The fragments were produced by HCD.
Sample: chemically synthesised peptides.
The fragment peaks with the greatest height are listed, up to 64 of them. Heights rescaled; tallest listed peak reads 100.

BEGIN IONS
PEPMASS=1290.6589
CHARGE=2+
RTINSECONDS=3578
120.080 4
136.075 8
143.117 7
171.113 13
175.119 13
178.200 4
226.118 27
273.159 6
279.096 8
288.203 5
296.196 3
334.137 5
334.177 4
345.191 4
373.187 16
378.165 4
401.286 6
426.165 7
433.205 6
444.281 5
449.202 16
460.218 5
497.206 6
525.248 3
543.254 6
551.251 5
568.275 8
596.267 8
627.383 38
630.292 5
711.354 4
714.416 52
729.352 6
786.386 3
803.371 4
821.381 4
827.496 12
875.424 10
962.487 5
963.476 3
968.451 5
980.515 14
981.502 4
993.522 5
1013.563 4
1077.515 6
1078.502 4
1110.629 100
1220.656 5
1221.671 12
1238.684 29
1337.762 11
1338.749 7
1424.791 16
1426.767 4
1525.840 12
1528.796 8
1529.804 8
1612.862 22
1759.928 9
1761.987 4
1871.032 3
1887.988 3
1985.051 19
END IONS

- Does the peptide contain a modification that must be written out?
  None to report.

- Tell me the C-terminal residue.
  Arginine, i.e. R.

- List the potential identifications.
  AVYDFPQFSTSVQPWLSPELLR
Est. probability: 0.99

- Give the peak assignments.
  120.080: Imm-F; 136.075: Imm-Y; 143.117: a2; 171.113: b2; 175.119: y1; 226.118: internal PQ; 279.096: internal YD; 288.203: y2; 334.177: b3; 373.187: internal FPQ; 378.165: internal VYD; 401.286: y3; 426.165: internal YDF; 449.202: b4; 460.218: internal PQFS; 568.275: a5; 596.267: b5; 627.383: y5; 714.416: y6; 803.371: b7-H2O; 821.381: b7; 827.496: y7; 968.451: b8; 1013.563: y8; 1110.629: y9; 1221.671: y10-NH3; 1238.684: y10; 1337.762: y11; 1424.791: y12; 1525.840: y13; 1612.862: y14; 1759.928: y15; 1887.988: y16; 1985.051: y17

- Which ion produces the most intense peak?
  m/z 1110.629: y9, the last 9 residues (PWLSPELLR), charge 1+.